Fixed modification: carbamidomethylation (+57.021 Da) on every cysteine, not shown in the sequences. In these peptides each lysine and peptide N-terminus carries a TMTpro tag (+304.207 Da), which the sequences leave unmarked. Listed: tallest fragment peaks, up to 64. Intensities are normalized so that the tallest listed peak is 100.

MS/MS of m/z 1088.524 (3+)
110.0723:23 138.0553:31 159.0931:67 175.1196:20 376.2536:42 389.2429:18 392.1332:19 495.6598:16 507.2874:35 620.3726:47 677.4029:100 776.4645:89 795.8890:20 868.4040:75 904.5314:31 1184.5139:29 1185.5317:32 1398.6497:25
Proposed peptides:
#1 AMLGVQEEDGSWSAVTLSNDHNAQNER selected as M+1 | 90%
PTMs: only the fixed ones
Molecular formula: C129[13C]7H213N39[15N]2O50S
Intensity explained: 81%
Observed mass: 3262.550 Da (M+1 peak)
Order not shown by the fragments: E7-V15, T16-L17, S18-D20, H21-E26
Peak annotations:
| m/z | ion |
|---|---|
| 110.0723 | imm(H) |
| 159.0931 | imm(W) |
| 175.1196 | y1 |
| 376.2536 | b1 |
| 507.2874 | b2 |
| 620.3726 | b3 |
| 677.4029 | b4 |
| 776.4645 | b5 |
| 868.4040 | y7 |
| 904.5314 | b6 |
| 1184.5139 | y10 |
| 1398.6497 | y12 |

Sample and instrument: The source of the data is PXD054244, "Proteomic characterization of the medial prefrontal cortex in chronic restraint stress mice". Sample origin: Mus musculus. Proteolysis: trypsin. The instrument was Orbitrap Fusion Lumos.